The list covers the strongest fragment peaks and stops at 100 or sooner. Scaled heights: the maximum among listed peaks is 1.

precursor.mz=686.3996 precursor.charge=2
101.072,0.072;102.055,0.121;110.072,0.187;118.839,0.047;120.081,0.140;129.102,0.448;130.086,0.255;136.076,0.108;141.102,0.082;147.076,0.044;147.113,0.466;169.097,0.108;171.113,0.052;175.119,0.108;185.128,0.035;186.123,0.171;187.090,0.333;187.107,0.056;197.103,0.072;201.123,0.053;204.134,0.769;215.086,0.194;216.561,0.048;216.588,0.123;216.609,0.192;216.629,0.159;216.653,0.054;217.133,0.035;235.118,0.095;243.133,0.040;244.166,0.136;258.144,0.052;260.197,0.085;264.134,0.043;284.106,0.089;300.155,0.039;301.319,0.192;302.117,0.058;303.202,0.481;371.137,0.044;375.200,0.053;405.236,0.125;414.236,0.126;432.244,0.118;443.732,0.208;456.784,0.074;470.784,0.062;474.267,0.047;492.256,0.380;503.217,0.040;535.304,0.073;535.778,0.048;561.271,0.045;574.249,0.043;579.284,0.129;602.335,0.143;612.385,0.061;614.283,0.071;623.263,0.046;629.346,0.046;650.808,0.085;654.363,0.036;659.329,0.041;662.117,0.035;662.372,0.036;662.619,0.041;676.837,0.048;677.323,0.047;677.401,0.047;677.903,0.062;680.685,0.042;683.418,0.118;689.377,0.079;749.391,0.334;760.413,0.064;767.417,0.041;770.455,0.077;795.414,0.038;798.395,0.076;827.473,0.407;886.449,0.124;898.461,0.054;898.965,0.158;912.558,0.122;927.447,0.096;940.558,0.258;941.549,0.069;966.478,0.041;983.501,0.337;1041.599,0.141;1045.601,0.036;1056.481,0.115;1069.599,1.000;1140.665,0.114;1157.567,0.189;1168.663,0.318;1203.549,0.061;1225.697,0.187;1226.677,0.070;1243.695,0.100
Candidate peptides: {"GRIATLASGLEVGK": "very high"}
Calculated monoisotopic mass: 1370.7882 Da
Precursor mass error: -2.6 ppm
Share of listed intensity explained: 51%
Cleavages seen: 9 of 13
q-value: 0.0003
Organism: Mus musculus
Stretches of unproven order: G1-I3, A4-L6
Assignments: immonium E 102.055, y1-H2O+ 129.102, y1-NH3+ 130.086, y1+ 147.113, int(GL) 171.113, int(IA) 185.128, y2-H2O+ 186.123, y2-NH3+ 187.107, b2-NH3+ 197.103, y2+ 204.134, int(LE) 243.133, int(SGL) 258.144, int(GLE) 300.155, y3+ 303.202, b9-H2O++ 405.236, b9++ 414.236, y4+ 432.244, b10++ 470.784, b11++ 535.304, b6+ 612.385, precursor-H2O++ 677.401, precursor-H2O++ 13C 677.903, b7+ 683.418, y7+ 689.377, y8+ 760.413, b8+ 770.455, b9+ 827.473, a10+ 912.558, b10+ 940.558, a11+ 1041.599, y11+ 1045.601, b11+ 1069.599, y12-H2O+ 1140.665, b12+ 1168.663, b13+ 1225.697

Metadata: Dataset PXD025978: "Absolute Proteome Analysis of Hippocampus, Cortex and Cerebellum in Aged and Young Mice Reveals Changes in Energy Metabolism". The biological source of the sample is Mus musculus. Sample details: strain: C57BL/10J; extract: SDS lysate, MED FASP LysC and trypsin digest. Protease for the digest: trypsin. The spectra come from Q Exactive HF, and fragmentation was by HCD.